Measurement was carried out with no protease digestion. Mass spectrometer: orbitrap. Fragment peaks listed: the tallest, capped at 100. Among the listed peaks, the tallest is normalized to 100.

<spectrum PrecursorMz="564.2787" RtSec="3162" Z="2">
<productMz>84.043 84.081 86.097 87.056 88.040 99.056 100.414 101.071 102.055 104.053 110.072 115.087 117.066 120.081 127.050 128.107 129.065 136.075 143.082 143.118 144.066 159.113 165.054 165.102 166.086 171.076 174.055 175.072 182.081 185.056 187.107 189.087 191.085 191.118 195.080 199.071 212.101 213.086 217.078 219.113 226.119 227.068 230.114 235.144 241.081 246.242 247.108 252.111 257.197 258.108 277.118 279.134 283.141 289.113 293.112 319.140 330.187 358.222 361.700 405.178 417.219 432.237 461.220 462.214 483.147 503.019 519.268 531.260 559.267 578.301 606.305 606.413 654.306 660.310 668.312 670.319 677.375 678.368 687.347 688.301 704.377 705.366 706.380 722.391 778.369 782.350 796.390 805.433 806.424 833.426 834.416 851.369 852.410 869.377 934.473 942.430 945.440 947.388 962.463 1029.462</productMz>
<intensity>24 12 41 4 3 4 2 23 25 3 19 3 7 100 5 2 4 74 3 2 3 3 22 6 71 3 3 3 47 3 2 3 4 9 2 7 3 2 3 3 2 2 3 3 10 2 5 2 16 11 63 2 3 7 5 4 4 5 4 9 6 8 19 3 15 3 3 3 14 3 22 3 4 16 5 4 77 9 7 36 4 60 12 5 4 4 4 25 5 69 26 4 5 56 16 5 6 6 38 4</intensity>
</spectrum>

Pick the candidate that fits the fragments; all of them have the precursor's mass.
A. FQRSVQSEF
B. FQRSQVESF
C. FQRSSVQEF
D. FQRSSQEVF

Answer: C (FQRSSVQEF). Compare the matched b and y ions: 7 for A, 5 for B, 9 for C and 6 for D.

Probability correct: 99%
Labelled peaks: 120.081 (imm(F)), 677.375 (a6+), 166.086 (y1+), 833.426 (b7+), 277.118 (y2-H2O+), 705.366 (b6+), 962.463 (b8+), 834.416 (y7-H2O+), 102.055 (imm(E)), 805.433 (a7+), 101.071 (imm(Q)), 606.305 (b5+), 934.473 (a8+), 405.178 (y3-H2O+), 432.237 (b3+), 687.347 (b6-H2O+), 945.440 (b8-NH3+), 417.219 (b7++), 852.410 (y7+), 578.301 (a5+), 519.268 (b4+)